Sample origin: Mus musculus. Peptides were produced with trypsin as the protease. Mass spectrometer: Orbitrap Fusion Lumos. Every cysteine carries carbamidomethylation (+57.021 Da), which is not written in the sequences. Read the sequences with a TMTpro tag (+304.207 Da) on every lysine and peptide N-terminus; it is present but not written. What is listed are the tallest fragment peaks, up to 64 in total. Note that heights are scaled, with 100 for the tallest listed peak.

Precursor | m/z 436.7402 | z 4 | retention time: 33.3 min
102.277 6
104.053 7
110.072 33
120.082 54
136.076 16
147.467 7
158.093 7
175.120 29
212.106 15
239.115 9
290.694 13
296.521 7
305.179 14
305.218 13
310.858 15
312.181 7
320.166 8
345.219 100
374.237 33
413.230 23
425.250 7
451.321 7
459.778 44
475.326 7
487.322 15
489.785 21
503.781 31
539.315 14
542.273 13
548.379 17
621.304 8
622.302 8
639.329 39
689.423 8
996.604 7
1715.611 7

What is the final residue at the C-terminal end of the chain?
Arginine (R).

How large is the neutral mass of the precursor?
1742.932 Da. Working: subtract the proton mass 1.00728 from the m/z, then multiply by 4.

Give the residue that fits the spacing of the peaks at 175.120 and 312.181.
Gap 137.061: histidine (H), residue mass 137.059.

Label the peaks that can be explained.
104.053: immonium M, 110.072: immonium H, 158.093: y1-NH3, 175.120: y1, 239.115: TH internal, 305.218: whole tag, 312.181: y2, 320.166: y5++, 345.219: b3++, 413.230: y3, 503.781: b5++, 542.273: y4, 622.302: y5-NH3, 639.329: y5

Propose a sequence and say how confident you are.
RIDWMVPETHR
Posterior probability: 0.99

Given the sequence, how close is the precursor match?
Calculated m/z: 436.7376; error: +6.1 ppm.